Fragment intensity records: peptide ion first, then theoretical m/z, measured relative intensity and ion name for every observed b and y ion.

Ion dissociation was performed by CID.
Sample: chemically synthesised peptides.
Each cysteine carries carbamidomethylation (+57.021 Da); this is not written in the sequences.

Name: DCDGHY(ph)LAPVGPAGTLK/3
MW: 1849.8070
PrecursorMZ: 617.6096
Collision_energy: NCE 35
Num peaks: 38
245.155 20 y5²⁺
260.197 20 y2
276.065 20 b2
293.682 10 y6²⁺
361.245 10 y3
371.727 20 y8²⁺
391.092 40 b3
414.605 20 b6²⁺
418.266 20 y4
420.253 999 y9²⁺
448.113 20 b4
455.771 80 y10²⁺
471.147 929 b7²⁺
489.303 40 y5
506.665 300 b8²⁺
512.313 50 y11²⁺
555.192 160 b9²⁺
585.172 120 b5
586.356 250 y6
604.726 250 b10²⁺
633.828 230 y12²⁺
643.377 300 y7
681.763 30 b12²⁺
702.358 30 y13²⁺
717.281 20 b13²⁺
730.869 20 y14²⁺
742.446 80 y8
745.792 20 b14²⁺
788.382 100 y15²⁺
796.316 50 b15²⁺
828.202 20 b6
839.499 300 y9
852.858 30 b16²⁺
868.397 20 y16²⁺
910.536 20 y10
941.286 70 b7
1012.323 440 b8
1023.620 10 y11

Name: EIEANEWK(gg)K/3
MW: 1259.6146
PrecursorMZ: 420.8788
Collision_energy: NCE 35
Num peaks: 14
147.113 70 y1
195.129 10 y2²⁺
243.134 80 b2
288.169 50 y3²⁺
352.690 240 y4²⁺
372.177 40 b3
389.251 40 y2
409.711 999 y5²⁺
443.214 10 b4
445.230 949 y6²⁺
509.751 689 y7²⁺
557.257 20 b5
566.293 100 y8²⁺
704.373 20 y4

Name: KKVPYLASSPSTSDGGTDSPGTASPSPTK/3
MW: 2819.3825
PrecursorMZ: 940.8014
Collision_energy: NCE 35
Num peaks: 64
344.187 10 y7²⁺
345.213 130 y3
356.266 80 b3
400.755 10 b7²⁺
432.245 40 y4
453.318 20 b4
471.748 50 y10²⁺
487.787 10 b9²⁺
515.264 40 y11²⁺
529.298 300 y5
536.313 20 b10²⁺
579.830 40 b11²⁺
616.330 370 y6
623.302 10 y13²⁺
630.353 60 b12²⁺
651.812 40 y14²⁺
673.869 40 b13²⁺
680.323 20 y15²⁺
687.367 180 y7
729.466 150 b6
731.383 649 b14²⁺
759.894 70 b15²⁺
781.352 50 y17²⁺
788.415 210 y8
800.503 190 b7
831.876 50 y18²⁺
838.928 280 b17²⁺
845.436 150 y9
875.392 30 y19²⁺
887.535 410 b8
896.442 999 b18²⁺
923.919 659 y20²⁺
967.435 90 y21²⁺
974.567 240 b9
988.484 40 b20²⁺
1010.951 60 y22²⁺
1016.995 40 b21²⁺
1029.521 779 y11
1046.469 80 y23²⁺
1067.519 90 b22²⁺
1071.620 30 b10
1103.037 300 b23²⁺
1144.548 400 y12
1146.553 340 b24²⁺
1158.652 60 b11
1184.543 20 y25²⁺
1195.079 20 b25²⁺
1233.069 310 y26²⁺
1238.596 150 b26²⁺
1245.596 170 y13
1259.699 50 b12
1282.604 60 y27²⁺
1302.617 110 y14
1337.646 70 b28²⁺
1346.731 130 b13
1359.639 390 y15
1461.758 90 b14
1474.666 80 y16
1518.780 40 b15
1561.698 70 y17
1662.745 20 y18
1791.876 10 b18
1846.830 20 y20
1878.908 20 b19

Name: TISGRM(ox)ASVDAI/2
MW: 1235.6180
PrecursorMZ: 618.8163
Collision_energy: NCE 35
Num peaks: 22
203.139 50 y2
215.139 60 b2
302.171 30 b3
318.166 120 y3
359.193 40 b4
410.703 40 b8²⁺
417.234 40 y4
460.237 50 b9²⁺
504.266 130 y5
511.750 320 y10²⁺
515.294 20 b5
517.750 470 b10²⁺
553.269 999 b11²⁺
575.304 20 y6
662.329 30 b6
733.366 150 b7
820.398 240 b8
919.467 500 b9
935.461 40 y9
1022.494 250 y10
1034.494 140 b10
1105.531 50 b11

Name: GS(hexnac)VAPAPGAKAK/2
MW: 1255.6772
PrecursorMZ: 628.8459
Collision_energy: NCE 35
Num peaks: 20
218.150 30 y2
321.700 20 y7²⁺
346.245 30 y3
348.140 20 b2
370.227 90 y8²⁺
405.745 150 y9²⁺
447.209 20 b3
455.279 100 y10²⁺
518.246 400 b4
520.275 10 b10²⁺
571.356 350 y6
600.335 20 y11²⁺
642.393 30 y7
739.446 999 y8
783.388 10 b7
810.483 200 y9
840.410 80 b8
909.552 80 y10
1039.542 20 b10
1110.579 30 b11

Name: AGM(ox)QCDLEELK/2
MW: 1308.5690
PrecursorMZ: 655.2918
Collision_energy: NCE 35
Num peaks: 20
260.197 174 y2
276.101 130 b3
373.700 14 y6²⁺
389.239 217 y3
404.160 87 b4
453.715 29 y7²⁺
517.745 58 y8²⁺
518.282 391 y4
564.190 101 b5
591.263 999 y9²⁺
619.773 203 y10²⁺
631.366 376 y5
679.217 72 b6
746.393 405 y6
792.302 116 b7
906.424 666 y7
921.344 130 b8
1034.482 348 y8
1050.387 145 b9
1163.471 232 b10

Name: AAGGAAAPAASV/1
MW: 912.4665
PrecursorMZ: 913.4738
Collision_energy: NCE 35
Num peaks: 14
328.162 20 b5
399.199 70 b6
444.245 999 y5
470.236 300 b7
515.282 190 y6
567.289 110 b8
586.320 40 y7
638.326 270 b9
657.357 20 y8
709.363 729 b10
714.378 20 y9
771.400 100 y10
796.395 549 b11
842.437 20 y11

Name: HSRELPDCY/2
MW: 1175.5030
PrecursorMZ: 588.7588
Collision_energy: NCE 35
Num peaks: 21
182.081 20 y1
225.098 30 b2
312.167 30 b5²⁺
342.112 240 y2
360.693 20 b6²⁺
381.199 20 b3
418.206 150 b7²⁺
457.139 60 y3
476.713 40 y7²⁺
498.222 999 b8²⁺
510.242 120 b4
520.229 50 y8²⁺
554.192 719 y4
623.326 669 b5
667.276 70 y5
720.379 50 b6
796.318 40 y6
835.406 490 b7
952.419 60 y7
995.436 50 b8
1039.451 130 y8

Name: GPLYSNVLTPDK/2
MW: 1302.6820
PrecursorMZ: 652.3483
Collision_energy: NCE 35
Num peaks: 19
262.140 50 y2
268.166 100 b3
359.193 659 y3
431.229 120 b4
460.240 999 y4
518.261 60 b5
573.324 260 y5
575.311 40 y10²⁺
623.838 110 y11²⁺
632.304 20 b6
672.393 80 y6
731.372 80 b7
786.436 200 y7
844.456 450 b8
873.468 769 y8
945.504 480 b9
1036.531 589 y9
1149.615 140 y10
1157.584 70 b11

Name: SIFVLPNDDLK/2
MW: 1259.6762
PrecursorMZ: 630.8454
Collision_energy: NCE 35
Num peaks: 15
201.123 50 b2
260.197 10 y2
348.192 210 b3
407.719 20 y7²⁺
447.260 310 b4
530.787 609 y9²⁺
560.344 400 b5
587.329 10 y10²⁺
604.294 20 y5
701.346 999 y6
814.430 519 y7
913.499 180 y8
1001.494 10 b9
1060.567 200 y9
1114.578 20 b10

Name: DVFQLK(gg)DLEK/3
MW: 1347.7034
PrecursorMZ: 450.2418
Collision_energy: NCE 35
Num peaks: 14
215.103 90 b2
276.155 20 y2
373.706 50 y5²⁺
389.239 10 y3
423.229 110 b6²⁺
430.248 70 y6²⁺
480.743 20 b7²⁺
494.277 30 y7²⁺
504.266 50 y4
537.285 20 b8²⁺
567.811 999 y8²⁺
601.806 30 b9²⁺
603.314 20 b5
617.346 30 y9²⁺